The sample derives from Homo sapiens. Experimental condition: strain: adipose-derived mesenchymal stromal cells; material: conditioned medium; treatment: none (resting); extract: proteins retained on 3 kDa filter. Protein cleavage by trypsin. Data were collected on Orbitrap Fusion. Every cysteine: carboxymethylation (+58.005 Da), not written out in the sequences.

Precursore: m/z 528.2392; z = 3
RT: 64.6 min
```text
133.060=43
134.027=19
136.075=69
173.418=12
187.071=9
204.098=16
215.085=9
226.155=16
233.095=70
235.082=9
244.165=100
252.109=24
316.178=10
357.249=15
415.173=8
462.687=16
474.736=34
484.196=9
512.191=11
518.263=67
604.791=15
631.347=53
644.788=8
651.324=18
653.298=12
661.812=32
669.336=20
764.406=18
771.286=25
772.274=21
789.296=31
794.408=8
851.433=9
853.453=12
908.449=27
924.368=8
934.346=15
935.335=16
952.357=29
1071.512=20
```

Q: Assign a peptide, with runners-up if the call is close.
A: CVNHYGGYLCLPK (prob. 99%)

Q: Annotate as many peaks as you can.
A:
ion	m/z
y2+	244.165
y3+	357.249
y4+	518.263
y5+	631.347
y5++	316.178
y6+	794.408
y7+	851.433
y8+	908.449
y9+	1071.512
y10++	604.791
y11++	661.812
b4+	512.191
b7+	789.296
b8+	952.357
y2-H2O+	226.155
y11-NH3++	653.298
b7-H2O+	771.286
b7-NH3+	772.274
b8-H2O+	934.346
b8-NH3+	935.335
a1+	134.027
a2+	233.095
a4+	484.196
a8+	924.368
internal-NH	252.109
internal-NHY	415.173
immonium Y	136.075

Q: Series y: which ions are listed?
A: y2, y3, y4, y5, y6, y7, y8, y9, y10 and y11.

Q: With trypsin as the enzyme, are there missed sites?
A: No.